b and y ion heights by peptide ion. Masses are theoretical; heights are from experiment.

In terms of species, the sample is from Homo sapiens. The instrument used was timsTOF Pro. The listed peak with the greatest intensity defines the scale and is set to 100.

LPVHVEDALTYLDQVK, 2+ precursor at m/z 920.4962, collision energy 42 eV
{1629.848, 65} "y14",
{1530.780, 11} "y13",
{1466.753, 53} "b13",
{1393.721, 40} "y12",
{1351.726, 11} "b12",
{1294.652, 51} "y11",
{1238.642, 58} "b11",
{1165.610, 53} "y10",
{1050.583, 11} "y9",
{979.546, 45} "y8",
{974.531, 29} "b9",
{866.462, 48} "y7",
{861.446, 33} "b8",
{790.409, 75} "b7",
{765.414, 67} "y6",
{675.382, 44} "b6",
{602.351, 60} "y5",
{546.340, 91} "b5",
{489.267, 48} "y4",
{447.271, 100} "b4",
{246.181, 84} "y2"

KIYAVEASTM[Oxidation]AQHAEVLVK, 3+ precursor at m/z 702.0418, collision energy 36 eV
{994.568, 26} "y9",
{988.512, 76} "y18++",
{931.969, 56} "y17++",
{929.972, 33} "b17++",
{873.430, 49} "b16++",
{850.438, 67} "y16++",
{823.896, 73} "b15++",
{814.919, 48} "y15++",
{795.472, 30} "y7",
{775.435, 24} "b7",
{765.385, 93} "y14++",
{723.856, 62} "b13++",
{704.398, 14} "b6",
{700.864, 99} "y13++",
{665.345, 69} "y12++",
{658.413, 51} "y6",
{621.829, 41} "y11++",
{587.376, 57} "y5",
{575.355, 100} "b5",
{476.287, 78} "b4",
{458.334, 30} "y4",
{405.250, 38} "b3",
{398.240, 44} "y7++",
{388.221, 70} "b7++",
{359.265, 69} "y3",
{246.181, 74} "y2"

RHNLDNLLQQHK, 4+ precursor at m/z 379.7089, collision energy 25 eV
{750.364, 40} "b6",
{653.373, 48} "y5",
{636.321, 100} "b5",
{540.289, 22} "y4",
{408.210, 25} "b3",
{294.167, 28} "b2",
{284.172, 49} "y2"

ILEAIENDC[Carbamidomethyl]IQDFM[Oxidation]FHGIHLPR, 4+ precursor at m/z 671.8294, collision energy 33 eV
{1072.986, 78} "y17++",
{893.929, 46} "y14++",
{813.914, 44} "y13++",
{757.372, 52} "y12++",
{693.343, 52} "y11++",
{692.420, 100} "y6",
{669.382, 66} "b6",
{540.339, 61} "b5",
{427.255, 61} "b4",
{385.256, 54} "y3",
{356.218, 59} "b3",
{272.172, 73} "y2",
{227.175, 28} "b2"

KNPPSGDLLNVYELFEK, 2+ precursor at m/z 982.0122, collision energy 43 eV
{1439.742, 29} "y12",
{1427.717, 46} "b13",
{1382.720, 25} "y11",
{1298.674, 30} "b12",
{1267.693, 12} "y10",
{1154.609, 11} "y9",
{1135.611, 36} "b11",
{1041.525, 56} "y8",
{1036.542, 42} "b10",
{927.482, 11} "y7",
{922.499, 46} "b9",
{828.414, 69} "y6",
{809.415, 22} "b8",
{696.331, 100} "b7",
{665.350, 31} "y5",
{581.304, 36} "b6",
{536.308, 97} "y4",
{524.283, 68} "b5",
{437.251, 44} "b4",
{423.224, 59} "y3",
{340.198, 69} "b3",
{276.155, 90} "y2",
{243.145, 90} "b2"

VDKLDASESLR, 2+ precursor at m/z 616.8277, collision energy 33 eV
{1133.580, 6} "y10",
{1018.553, 6} "y9",
{945.452, 8} "b9",
{890.458, 61} "y8",
{858.420, 4} "b8",
{777.374, 100} "y7",
{729.378, 6} "b7",
{662.347, 61} "y6",
{642.346, 15} "b6",
{591.310, 20} "y5",
{571.309, 22} "b5",
{504.278, 11} "y4",
{456.282, 14} "b4",
{375.235, 21} "y3",
{343.198, 6} "b3",
{288.203, 7} "y2"

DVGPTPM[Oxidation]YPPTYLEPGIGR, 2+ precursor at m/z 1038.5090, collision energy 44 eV
{1448.677, 51} "b13",
{1335.593, 79} "b12",
{1199.642, 86} "y11",
{1102.589, 27} "y10",
{974.429, 35} "b9",
{904.489, 71} "y8",
{877.376, 81} "b8",
{741.425, 89} "y7",
{714.313, 40} "b7",
{628.341, 14} "y6",
{567.277, 67} "b6",
{499.299, 100} "y5",
{470.225, 89} "b5",
{369.177, 60} "b4"

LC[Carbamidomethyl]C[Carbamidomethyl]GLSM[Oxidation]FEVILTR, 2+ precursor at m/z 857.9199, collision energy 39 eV
{1441.718, 40} "y12",
{1281.687, 47} "y11",
{1224.666, 11} "y10",
{1213.505, 45} "b10",
{1111.582, 80} "y9",
{1024.550, 58} "y8",
{877.514, 53} "y7",
{730.446, 63} "y6",
{691.290, 52} "b6",
{604.258, 97} "b5",
{601.403, 63} "y5",
{502.335, 97} "y4",
{491.174, 58} "b4",
{434.153, 58} "b3",
{389.251, 100} "y3",
{276.167, 75} "y2",
{274.122, 52} "b2"

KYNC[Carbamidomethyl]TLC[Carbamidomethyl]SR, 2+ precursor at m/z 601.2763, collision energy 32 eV
{1073.450, 10} "y8",
{910.387, 100} "y7",
{796.344, 27} "y6",
{780.371, 31} "b6",
{636.313, 19} "y5",
{535.266, 73} "y4",
{422.182, 74} "y3",
{406.208, 34} "b3",
{262.151, 62} "y2"

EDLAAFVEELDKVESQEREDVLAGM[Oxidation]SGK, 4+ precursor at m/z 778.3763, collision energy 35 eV
{1307.626, 38} "y12",
{1232.597, 8} "y22++",
{1183.063, 34} "y21++",
{1118.542, 42} "y20++",
{1109.529, 38} "b19++",
{1054.020, 37} "y19++",
{1004.457, 43} "b9",
{997.478, 66} "y18++",
{939.965, 24} "y17++",
{893.440, 9} "y9",
{838.407, 41} "b15++",
{826.383, 73} "y15++",
{794.891, 40} "b14++",
{778.413, 34} "y8",
{761.862, 100} "y14++",
{746.372, 52} "b7",
{730.369, 74} "b13++",
{679.344, 52} "y7",
{647.304, 9} "b6",
{566.260, 50} "y6",
{500.235, 17} "b5",
{495.223, 78} "y5",
{447.223, 39} "y9++",
{438.202, 62} "y4",
{429.198, 47} "b4",
{358.161, 62} "b3",
{291.166, 79} "y3",
{245.077, 41} "b2",
{204.134, 33} "y2"

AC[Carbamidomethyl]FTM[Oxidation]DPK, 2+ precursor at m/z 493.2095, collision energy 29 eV
{914.375, 21} "y7",
{754.344, 100} "y6",
{742.253, 27} "b6",
{627.227, 17} "b5",
{607.276, 56} "y5",
{506.228, 29} "y4",
{480.191, 4} "b4",
{379.143, 10} "b3",
{359.193, 31} "y3",
{244.166, 56} "y2",
{232.075, 14} "b2"

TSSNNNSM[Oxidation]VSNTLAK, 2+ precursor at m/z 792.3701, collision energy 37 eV
{1437.627, 53} "b14",
{1194.578, 36} "y11",
{1080.535, 33} "y10",
{966.492, 54} "y9",
{879.460, 85} "y8",
{732.425, 85} "y7",
{633.357, 95} "y6",
{546.325, 72} "y5",
{504.205, 56} "b5",
{432.282, 53} "y4",
{331.234, 54} "y3",
{218.150, 100} "y2"

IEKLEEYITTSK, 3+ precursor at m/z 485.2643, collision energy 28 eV
{1083.557, 27} "y9",
{970.473, 39} "y8",
{905.461, 24} "b7",
{841.430, 19} "y7",
{742.398, 20} "b6",
{712.388, 48} "y6",
{670.851, 27} "y11++",
{613.356, 20} "b5",
{606.330, 32} "y10++",
{549.324, 57} "y5",
{484.313, 13} "b4",
{436.240, 100} "y4",
{371.229, 22} "b3",
{335.193, 21} "y3",
{234.145, 36} "y2"